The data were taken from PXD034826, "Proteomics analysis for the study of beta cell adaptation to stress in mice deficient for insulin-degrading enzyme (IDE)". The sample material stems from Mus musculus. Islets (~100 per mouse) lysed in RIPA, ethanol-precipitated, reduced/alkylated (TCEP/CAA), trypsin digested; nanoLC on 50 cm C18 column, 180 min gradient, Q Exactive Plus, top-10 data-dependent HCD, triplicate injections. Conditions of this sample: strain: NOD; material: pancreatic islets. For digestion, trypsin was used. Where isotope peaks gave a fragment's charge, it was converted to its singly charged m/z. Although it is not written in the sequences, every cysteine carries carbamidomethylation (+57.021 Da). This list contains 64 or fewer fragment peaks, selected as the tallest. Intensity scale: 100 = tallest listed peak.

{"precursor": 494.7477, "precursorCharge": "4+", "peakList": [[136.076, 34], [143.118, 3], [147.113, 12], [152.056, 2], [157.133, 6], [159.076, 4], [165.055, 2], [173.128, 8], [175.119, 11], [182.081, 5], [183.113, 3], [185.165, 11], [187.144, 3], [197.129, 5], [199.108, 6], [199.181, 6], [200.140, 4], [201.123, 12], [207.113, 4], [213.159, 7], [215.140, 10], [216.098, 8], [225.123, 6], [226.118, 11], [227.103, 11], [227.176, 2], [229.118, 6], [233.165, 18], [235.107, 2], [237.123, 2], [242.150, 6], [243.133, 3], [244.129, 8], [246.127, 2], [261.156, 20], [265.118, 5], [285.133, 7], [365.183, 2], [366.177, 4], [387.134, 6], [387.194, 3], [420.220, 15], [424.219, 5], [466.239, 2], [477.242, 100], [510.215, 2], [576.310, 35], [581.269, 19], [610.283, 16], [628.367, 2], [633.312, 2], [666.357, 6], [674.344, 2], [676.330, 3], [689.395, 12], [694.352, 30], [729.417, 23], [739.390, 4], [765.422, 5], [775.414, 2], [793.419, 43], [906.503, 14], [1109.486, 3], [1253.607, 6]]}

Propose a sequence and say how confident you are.
1. LQFHNVKPECLDAYNK | 0.99

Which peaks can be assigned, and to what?
y1	147.113
y2	261.156
y3	424.219
y5	610.283
y9	1109.486
b2	242.150
b6	739.390
b10	1253.607
y2-NH3	244.129
y4-H2O	477.242
b2-NH3	225.123
Y immonium	136.076

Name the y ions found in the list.
y1, y2, y3, y5 and y9.

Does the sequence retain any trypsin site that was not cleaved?
None present.

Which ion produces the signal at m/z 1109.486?
m/z 1109.486, ion y9, the last 9 residues (PECLDAYNK), charge 1+.